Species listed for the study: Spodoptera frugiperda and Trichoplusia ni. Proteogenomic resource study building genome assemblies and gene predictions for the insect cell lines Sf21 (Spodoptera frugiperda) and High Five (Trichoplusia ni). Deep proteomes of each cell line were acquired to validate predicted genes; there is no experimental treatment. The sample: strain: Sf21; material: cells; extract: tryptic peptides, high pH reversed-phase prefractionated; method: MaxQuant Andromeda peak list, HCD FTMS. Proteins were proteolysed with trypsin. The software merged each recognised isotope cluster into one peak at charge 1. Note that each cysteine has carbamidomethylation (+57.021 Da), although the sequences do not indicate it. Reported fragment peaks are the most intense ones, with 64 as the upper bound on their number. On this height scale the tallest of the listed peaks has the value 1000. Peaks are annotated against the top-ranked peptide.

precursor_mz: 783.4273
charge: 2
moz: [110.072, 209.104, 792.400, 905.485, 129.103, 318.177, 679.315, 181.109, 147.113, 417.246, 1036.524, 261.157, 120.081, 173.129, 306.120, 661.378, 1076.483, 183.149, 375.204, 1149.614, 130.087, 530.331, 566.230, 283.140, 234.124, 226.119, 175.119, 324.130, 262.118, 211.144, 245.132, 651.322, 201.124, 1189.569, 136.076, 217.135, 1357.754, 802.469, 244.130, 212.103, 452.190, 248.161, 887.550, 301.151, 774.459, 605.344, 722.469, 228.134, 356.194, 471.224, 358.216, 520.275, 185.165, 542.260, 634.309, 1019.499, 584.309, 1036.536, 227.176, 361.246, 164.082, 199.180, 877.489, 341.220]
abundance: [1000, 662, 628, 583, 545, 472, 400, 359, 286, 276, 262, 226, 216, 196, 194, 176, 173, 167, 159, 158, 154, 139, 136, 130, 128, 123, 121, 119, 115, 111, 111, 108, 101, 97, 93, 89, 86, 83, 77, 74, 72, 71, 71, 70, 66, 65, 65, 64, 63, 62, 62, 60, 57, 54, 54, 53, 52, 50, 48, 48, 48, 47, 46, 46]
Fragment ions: 147.113 [y1], 261.157 [y2], 318.177 [y3], 417.246 [y4], 530.331 [y5], 661.378 [y6], 774.459 [y7], 1357.754 [y12], 209.104 [b2], 324.130 [b3], 452.190 [b4], 566.230 [b5], 679.315 [b6], 792.400 [b7], 905.485 [b8], 1036.524 [b9], 1149.614 [b10], 129.103 [y1-18], 130.087 [y1-17], 244.130 [y2-17], 301.151 [y3-17], 306.120 [b3-18], 1019.499 [b9-17], 181.109 [a2], 651.322 [a6], 877.489 [a8], 199.180 [internal-IL-28], 217.135 [internal-IM-28], 227.176 [internal-IL], 228.134 [internal-NI], 245.132 [internal-IM], 341.220 [internal-NIL], 356.194 [internal-QNI], 358.216 [internal-LIM], 471.224 [internal-DQNI], 110.072 [imm(H)]
Possible identities: {"HADQNILIMLVGNK": "very strong, 99%"}
Mods: none; Elemental formula: C68H116N20O20S; Monoisotopic mass: 1564.8395 Da; Precursor neutral mass: 1564.840 Da; Order taken from the database: H1-A2